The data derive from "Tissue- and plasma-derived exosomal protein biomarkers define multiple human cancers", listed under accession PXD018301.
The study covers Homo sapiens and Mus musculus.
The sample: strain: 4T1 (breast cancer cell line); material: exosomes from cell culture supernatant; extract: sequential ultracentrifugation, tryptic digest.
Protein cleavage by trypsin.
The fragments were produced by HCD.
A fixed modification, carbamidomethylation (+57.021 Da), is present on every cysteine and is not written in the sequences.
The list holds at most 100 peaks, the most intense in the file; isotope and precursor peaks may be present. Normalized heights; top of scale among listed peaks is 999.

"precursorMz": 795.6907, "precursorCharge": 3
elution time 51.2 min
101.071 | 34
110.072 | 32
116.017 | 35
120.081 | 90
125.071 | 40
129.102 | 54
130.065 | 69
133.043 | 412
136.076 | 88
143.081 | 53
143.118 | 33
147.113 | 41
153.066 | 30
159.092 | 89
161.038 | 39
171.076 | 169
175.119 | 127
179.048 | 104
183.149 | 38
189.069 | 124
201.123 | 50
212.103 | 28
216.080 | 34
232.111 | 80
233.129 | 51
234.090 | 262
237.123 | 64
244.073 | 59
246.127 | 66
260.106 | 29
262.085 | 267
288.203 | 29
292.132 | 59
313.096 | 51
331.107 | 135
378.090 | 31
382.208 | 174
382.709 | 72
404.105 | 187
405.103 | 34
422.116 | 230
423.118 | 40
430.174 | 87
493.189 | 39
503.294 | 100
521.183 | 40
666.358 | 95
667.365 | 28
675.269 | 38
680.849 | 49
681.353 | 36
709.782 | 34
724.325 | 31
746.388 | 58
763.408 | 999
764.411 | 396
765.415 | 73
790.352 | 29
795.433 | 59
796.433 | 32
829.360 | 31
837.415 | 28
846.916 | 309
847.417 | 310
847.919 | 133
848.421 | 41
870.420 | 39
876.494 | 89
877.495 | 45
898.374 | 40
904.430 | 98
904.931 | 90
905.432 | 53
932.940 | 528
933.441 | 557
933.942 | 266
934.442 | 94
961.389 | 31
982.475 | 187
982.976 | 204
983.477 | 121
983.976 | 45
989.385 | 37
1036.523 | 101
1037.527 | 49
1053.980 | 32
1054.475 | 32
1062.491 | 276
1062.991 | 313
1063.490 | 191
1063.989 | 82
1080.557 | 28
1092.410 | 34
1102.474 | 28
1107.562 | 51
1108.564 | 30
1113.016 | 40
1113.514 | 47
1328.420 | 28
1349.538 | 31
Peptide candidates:
1. CTCVGN[+0.9840]GRGEWACIPYSQLR (secure)
PTMs: deamidation on N6; Formula: C99H153N31O32S3; Calculated monoisotopic mass: 2384.0460 Da; Error: +1.8 ppm; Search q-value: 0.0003; Order not fixed by the main ion series: G7-E10, S17-Q18
Ion assignments: imm. Q at 101.071, a1 at 133.043, imm. Y at 136.076, imm. W at 159.092, y1 at 175.119, internal CV-CO at 232.111, a2 at 234.090, b2-H2O at 244.073, internal CV at 260.106, b2 at 262.085, y2 at 288.203, y6²⁺ at 382.208, y6²⁺+i at 382.709, b3-H2O at 404.105, b3 at 422.116, b3+i at 423.118, a4 at 493.189, y4 at 503.294, b4 at 521.183, y5 at 666.358, y5+i at 667.365, b12²⁺ at 675.269, y6-NH3 at 746.388, y6 at 763.408, y6+i at 764.411, y6+2i at 765.415, y14²⁺ at 846.916, y14²⁺+i at 847.417, y14²⁺+2i at 847.919, y14²⁺+3i at 848.421, y7 at 876.494, y7+i at 877.495, y15²⁺ at 904.430, y15²⁺+i at 904.931, y15²⁺+2i at 905.432, y16²⁺ at 932.940, y16²⁺+i at 933.441, y16²⁺+2i at 933.942, y16²⁺+3i at 934.442, y17²⁺ at 982.475, y17²⁺+i at 982.976, y17²⁺+2i at 983.477, y17²⁺+3i at 983.976, y8 at 1036.523, y8+i at 1037.527, y18-NH3²⁺ at 1053.980, y18-NH3²⁺+i at 1054.475, y18²⁺ at 1062.491, y18²⁺+i at 1062.991, y18²⁺+2i at 1063.490, y18²⁺+3i at 1063.989, b10 at 1092.410, y9 at 1107.562, y9+i at 1108.564, y19²⁺ at 1113.016, y19²⁺+i at 1113.514, b12 at 1349.538